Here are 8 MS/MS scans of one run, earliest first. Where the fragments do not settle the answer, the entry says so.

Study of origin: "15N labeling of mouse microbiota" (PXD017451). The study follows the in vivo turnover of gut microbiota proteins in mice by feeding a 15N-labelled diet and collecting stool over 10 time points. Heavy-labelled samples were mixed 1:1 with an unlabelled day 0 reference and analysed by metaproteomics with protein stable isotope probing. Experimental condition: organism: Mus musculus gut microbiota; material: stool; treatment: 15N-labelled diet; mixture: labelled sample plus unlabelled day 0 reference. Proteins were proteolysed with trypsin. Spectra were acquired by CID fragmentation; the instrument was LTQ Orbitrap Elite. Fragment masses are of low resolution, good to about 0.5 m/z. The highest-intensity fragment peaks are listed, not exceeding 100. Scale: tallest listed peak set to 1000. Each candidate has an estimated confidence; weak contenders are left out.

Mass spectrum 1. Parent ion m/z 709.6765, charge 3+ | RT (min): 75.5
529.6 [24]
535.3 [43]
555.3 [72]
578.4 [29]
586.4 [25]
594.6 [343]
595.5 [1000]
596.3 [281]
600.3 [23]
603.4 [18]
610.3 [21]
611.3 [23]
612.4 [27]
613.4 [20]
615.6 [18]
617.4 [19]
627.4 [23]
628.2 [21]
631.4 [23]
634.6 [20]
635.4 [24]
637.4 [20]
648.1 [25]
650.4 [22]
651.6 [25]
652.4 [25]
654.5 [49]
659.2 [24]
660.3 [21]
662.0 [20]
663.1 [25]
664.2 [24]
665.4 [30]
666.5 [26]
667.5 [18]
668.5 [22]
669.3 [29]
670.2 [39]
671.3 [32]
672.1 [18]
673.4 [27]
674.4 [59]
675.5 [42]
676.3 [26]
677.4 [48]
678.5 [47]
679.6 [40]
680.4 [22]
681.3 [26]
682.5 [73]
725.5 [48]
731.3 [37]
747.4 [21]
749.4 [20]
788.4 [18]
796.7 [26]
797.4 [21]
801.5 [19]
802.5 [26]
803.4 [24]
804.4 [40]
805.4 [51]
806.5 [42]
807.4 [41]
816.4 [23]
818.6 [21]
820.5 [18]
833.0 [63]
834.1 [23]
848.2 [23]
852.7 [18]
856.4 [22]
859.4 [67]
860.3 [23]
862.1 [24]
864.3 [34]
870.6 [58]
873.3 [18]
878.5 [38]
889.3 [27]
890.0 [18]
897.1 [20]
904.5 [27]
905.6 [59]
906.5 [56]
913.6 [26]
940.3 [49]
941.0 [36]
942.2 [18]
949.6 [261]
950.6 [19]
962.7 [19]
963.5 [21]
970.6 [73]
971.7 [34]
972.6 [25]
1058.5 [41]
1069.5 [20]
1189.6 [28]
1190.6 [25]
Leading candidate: TQSAFSEDGLPIGAGLEDLGK + a sodium ion in place of a proton (+21.982 Da) (site open)
Estimated probability: 0.90
Interpreted peaks: 674.4 y6 | 731.3 y7 | 802.5 y8 | 859.4 y9 | 860.3 y9 isotope | 949.6 y19++ | 1058.5 b10 | 1069.5 y11

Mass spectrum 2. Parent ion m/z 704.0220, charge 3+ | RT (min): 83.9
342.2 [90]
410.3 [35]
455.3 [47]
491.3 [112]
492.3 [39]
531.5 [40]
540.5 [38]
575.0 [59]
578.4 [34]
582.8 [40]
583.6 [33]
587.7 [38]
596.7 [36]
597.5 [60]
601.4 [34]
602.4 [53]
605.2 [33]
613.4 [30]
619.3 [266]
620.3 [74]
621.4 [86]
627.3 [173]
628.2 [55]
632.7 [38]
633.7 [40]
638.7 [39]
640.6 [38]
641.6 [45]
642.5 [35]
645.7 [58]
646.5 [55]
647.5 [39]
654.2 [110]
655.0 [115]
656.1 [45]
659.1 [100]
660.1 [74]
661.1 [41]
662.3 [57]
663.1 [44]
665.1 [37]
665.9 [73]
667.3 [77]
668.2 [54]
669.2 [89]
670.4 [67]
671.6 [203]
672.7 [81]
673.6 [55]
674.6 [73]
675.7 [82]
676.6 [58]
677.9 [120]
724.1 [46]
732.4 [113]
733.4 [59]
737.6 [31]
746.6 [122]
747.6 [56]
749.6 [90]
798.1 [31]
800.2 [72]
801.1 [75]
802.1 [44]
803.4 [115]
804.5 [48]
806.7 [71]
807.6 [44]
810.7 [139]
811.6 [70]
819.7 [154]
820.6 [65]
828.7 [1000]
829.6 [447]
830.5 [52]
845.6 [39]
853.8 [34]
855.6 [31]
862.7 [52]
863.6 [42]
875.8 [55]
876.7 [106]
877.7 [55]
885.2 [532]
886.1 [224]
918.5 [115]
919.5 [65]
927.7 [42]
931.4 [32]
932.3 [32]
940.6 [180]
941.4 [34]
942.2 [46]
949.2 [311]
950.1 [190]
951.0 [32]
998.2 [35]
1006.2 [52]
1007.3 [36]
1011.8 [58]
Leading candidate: VNQIGTLTETLDAIQMANR + a sodium ion in place of a proton (+21.982 Da) (site open)
Estimated probability: 0.90
Interpreted peaks: 342.2 b3 | 455.3 b4 | 491.3 y4 | 492.3 y4 isotope | 613.4 b6 | 619.3 y5 | 620.3 y5 isotope | 654.2 b12++ | 732.4 y6 | 733.4 y6 isotope | 746.6 b14++ | 749.6 y13++ | 803.4 y7 | 804.5 y7 isotope | 810.7 b15++ | 828.7 y15++ | 885.2 y16++ | 918.5 y8 | 919.5 y8 isotope | 949.2 y17++

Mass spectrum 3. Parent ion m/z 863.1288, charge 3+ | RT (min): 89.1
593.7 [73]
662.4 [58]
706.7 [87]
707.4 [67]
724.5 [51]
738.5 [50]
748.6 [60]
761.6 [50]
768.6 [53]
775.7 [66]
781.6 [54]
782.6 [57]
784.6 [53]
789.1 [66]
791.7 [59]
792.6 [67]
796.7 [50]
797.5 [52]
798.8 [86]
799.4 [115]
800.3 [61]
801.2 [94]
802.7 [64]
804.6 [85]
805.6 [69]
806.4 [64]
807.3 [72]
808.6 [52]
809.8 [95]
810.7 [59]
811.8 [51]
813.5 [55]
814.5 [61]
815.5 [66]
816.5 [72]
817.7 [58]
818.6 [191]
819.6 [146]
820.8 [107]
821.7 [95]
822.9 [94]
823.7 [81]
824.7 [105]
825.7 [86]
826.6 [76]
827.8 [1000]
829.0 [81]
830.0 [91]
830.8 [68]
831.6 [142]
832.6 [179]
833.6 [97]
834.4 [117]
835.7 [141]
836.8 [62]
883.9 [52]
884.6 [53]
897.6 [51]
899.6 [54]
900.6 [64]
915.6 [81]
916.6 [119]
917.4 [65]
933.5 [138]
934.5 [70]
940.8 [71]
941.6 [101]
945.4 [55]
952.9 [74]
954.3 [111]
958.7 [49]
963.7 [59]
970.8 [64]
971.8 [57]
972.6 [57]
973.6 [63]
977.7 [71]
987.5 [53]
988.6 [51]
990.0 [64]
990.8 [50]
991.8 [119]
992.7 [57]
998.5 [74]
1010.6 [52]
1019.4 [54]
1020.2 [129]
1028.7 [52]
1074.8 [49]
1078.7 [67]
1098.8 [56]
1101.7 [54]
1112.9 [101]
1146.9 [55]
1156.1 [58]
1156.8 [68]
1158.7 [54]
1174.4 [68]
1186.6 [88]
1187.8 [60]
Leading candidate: YLNTLTNLGPSPEPNLTVLWSTR as its M+1 isotope
Estimated probability: 0.75
Close rivals: YLNTLTNLGPSPEPN[Deamidated]LTVLWSTR [0.05]
Either deamidation, or the instrument picked a heavier isotope.
Interpreted peaks (best match): 662.4 y5 | 761.6 y6 | 827.8 y15++ | 915.6 b8-H2O | 916.6 b8-NH3 | 917.4 b8-NH3 isotope | 933.5 b8 | 934.5 b8 isotope | 954.3 b18-H2O++ | 991.8 y18++ | 1112.9 b20++ | 1186.6 y10 | 1187.8 y10 isotope

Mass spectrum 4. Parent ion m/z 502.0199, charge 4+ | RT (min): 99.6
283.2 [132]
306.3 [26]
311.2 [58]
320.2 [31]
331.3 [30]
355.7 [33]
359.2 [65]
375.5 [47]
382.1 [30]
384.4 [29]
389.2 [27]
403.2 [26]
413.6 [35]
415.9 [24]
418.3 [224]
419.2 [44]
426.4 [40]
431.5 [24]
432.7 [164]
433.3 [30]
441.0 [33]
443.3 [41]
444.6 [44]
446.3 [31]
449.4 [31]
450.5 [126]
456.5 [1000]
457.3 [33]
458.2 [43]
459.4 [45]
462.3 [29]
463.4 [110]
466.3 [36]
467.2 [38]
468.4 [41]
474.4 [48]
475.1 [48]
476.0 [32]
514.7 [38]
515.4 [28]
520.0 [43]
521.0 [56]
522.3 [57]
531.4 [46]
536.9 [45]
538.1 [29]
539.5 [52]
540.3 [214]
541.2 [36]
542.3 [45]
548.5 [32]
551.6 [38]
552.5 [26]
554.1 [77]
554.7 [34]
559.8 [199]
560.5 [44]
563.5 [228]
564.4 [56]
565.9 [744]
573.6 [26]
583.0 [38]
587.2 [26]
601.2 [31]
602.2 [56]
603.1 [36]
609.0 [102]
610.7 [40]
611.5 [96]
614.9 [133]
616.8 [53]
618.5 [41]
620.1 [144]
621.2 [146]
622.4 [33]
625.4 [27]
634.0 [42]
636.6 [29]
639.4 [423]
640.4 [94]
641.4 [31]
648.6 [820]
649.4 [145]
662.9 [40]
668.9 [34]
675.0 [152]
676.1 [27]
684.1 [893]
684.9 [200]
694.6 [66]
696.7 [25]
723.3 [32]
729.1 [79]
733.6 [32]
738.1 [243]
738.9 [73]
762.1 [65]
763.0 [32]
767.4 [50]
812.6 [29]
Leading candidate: YFATGVAGLSIVADSLSAIK with a sodium ion in place of a proton (+21.982 Da) (unlocalised)
Estimated probability: 0.90
Interpreted peaks: 283.2 a2 | 311.2 b2 | 331.3 y3 | 382.1 b3 | 418.3 y4 | 419.2 y4 isotope | 463.4 y9++ | 531.4 y5 | 540.3 b5 | 541.2 b5 isotope | 563.5 y11++ | 618.5 y6 | 620.1 y12++ | 621.2 b6-H2O | 622.4 b6-H2O isotope | 639.4 b6 | 640.4 b6 isotope | 648.6 y13++ | 675.0 y14-H2O++ | 684.1 y14++ | 738.1 b15++ | 767.4 b8

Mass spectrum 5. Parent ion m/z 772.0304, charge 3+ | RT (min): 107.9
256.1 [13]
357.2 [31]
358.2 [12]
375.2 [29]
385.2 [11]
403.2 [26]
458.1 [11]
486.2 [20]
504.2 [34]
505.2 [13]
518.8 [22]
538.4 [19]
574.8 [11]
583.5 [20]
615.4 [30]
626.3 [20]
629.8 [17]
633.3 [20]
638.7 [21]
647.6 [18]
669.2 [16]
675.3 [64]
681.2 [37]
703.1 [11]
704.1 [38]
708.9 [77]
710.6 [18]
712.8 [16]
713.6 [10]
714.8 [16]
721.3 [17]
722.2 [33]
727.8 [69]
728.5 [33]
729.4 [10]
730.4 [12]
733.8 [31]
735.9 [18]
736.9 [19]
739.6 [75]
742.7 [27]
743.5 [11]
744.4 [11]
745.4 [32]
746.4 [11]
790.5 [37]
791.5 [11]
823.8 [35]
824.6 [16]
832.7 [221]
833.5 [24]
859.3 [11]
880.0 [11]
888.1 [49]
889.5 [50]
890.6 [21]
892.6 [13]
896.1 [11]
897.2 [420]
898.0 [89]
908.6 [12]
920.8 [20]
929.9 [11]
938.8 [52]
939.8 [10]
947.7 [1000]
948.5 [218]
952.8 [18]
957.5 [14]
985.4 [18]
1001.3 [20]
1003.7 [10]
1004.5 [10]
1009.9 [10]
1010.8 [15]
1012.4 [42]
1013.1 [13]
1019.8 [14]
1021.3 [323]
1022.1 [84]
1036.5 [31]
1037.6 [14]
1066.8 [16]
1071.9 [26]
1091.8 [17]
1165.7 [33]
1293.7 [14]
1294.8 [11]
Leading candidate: N[Deamidated]GTFTEEQIQEFVDHFIMK
Estimated probability: 0.70
Close rivals: NGTFTEEQIQ[Deamidated]EFVDHFIMK [0.10]; NGTFTEEQIQEFVDHFIMK as its M+1 isotope [0.05]; NGTFTEEQ[Deamidated]IQEFVDHFIMK [0.05]
Interpreted peaks (best match): 403.2 b4-H2O | 504.2 b5-H2O | 505.2 b5-H2O isotope | 518.8 y8++ | 583.5 y9++ | 675.3 y5 | 733.8 y18+++ | 790.5 y6 | 791.5 y6 isotope | 832.7 y13++ | 889.5 y7 | 890.6 y7 isotope | 897.2 y14++ | 947.7 y15++ | 1021.3 y16++ | 1036.5 y8 | 1037.6 y8 isotope | 1165.7 y9

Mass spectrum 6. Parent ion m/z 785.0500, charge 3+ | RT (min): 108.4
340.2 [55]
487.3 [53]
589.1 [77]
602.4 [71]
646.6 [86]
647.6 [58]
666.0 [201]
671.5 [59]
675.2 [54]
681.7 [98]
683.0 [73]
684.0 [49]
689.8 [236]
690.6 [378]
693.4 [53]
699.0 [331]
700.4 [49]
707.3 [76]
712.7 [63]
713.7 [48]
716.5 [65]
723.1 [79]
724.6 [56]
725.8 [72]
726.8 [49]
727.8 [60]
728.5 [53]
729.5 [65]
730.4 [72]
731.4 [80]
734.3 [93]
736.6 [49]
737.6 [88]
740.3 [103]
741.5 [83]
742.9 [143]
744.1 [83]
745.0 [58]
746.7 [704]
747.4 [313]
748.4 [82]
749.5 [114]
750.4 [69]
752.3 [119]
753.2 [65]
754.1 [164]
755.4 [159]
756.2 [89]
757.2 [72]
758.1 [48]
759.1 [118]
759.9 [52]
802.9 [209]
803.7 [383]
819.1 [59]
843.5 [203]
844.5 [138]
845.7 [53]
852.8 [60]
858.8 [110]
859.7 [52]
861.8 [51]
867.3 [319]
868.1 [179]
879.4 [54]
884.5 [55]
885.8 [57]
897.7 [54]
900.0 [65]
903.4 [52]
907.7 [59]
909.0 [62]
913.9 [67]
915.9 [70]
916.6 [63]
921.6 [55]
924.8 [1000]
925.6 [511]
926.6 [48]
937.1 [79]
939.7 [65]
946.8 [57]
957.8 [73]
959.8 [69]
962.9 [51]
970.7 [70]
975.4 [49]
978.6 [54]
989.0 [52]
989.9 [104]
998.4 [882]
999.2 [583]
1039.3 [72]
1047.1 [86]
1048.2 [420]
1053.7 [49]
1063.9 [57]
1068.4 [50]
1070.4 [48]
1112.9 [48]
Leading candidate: EEVFDQILSDYDKALEYFK as its M+1 isotope
Estimated probability: 0.90
Close rivals: EEVFDQ[Deamidated]ILSDYDKALEYFK [0.05]
Either deamidation, or the instrument picked a heavier isotope.
Bonds covered: 7 of 18
Interpreted peaks (best match): 646.6 y10++ | 666.0 y16+++ | 689.8 y11++ | 699.0 y17+++ or y5 | 731.4 b6-NH3 | 746.7 y12++ | 752.3 y6-H2O | 753.2 y6-H2O isotope | 802.9 y13++ | 843.5 b7-H2O | 844.5 b7-H2O isotope | 867.3 y14++ | 924.8 y15++ | 998.4 y16++

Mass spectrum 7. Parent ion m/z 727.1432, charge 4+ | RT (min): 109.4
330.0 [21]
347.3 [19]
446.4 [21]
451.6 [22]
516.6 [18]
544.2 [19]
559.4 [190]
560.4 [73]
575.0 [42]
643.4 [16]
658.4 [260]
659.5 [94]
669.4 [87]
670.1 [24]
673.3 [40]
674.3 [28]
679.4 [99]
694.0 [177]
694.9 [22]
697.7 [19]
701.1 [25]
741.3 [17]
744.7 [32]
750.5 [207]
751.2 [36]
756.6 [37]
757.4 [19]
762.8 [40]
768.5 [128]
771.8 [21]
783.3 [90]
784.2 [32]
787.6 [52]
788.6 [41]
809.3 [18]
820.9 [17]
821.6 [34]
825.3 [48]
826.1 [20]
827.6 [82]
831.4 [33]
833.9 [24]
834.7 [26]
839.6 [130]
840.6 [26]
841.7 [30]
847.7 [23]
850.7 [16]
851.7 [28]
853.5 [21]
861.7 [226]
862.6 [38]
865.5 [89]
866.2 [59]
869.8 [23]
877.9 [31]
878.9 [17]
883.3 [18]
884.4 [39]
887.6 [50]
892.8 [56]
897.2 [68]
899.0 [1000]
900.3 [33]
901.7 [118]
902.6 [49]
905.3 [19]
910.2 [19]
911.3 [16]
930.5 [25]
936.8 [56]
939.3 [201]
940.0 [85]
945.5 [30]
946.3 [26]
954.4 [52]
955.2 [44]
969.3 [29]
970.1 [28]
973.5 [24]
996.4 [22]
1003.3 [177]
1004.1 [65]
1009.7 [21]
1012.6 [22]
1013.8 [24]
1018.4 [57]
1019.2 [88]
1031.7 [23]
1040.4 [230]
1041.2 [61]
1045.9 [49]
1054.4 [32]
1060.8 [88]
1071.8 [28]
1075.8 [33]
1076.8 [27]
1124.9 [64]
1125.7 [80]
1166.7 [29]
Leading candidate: VLVDTDIAPFIPDFTPLQNEVLVSLK plus a sodium ion in place of a proton (+21.982 Da), site not determined
Estimated probability: 0.40
Interpreted peaks: 446.4 y4 | 559.4 y5 | 560.4 y5 isotope | 658.4 y6 | 659.5 y6 isotope | 783.3 b14++ | 787.6 y7 | 827.6 b8 | 861.7 y15++ | 901.7 y8 | 902.6 y8 isotope | 939.3 b17++ | 1003.3 b18++ | 1040.4 y18++

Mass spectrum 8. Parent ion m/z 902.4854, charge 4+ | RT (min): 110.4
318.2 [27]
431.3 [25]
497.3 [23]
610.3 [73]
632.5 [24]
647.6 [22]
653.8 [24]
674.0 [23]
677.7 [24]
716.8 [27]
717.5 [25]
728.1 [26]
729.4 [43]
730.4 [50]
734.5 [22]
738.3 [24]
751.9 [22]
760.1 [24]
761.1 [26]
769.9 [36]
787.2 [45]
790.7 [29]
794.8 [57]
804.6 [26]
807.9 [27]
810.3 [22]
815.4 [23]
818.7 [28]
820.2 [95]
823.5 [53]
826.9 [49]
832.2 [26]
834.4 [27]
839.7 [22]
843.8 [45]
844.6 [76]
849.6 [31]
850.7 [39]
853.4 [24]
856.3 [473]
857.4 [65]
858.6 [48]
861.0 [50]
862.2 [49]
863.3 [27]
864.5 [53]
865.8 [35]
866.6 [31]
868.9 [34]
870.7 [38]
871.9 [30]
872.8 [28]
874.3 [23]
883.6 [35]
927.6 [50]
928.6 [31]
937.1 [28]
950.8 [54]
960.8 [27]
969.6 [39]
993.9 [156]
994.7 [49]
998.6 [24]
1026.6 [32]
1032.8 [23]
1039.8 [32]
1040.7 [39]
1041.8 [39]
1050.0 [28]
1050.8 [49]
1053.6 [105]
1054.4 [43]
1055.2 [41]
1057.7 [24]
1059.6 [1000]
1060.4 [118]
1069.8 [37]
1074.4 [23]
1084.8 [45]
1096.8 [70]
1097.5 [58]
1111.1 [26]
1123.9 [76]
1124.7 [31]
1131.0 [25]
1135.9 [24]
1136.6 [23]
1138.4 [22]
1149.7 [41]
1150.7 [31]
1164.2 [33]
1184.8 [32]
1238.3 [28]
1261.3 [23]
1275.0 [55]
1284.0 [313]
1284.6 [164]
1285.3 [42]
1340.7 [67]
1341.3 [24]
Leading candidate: GFLLPASQIIPTAEETWLALLTIMDHTVKHPY as its M+1 isotope
Estimated probability: 0.65
Interpreted peaks: 318.2 b3 | 431.3 b4 | 820.2 y14++ | 856.3 y22+++ | 927.6 b9 | 928.6 b9 isotope | 1040.7 b10 | 1053.6 y28-H2O+++ or y28-NH3+++ | 1059.6 y28+++ | 1284.0 y22++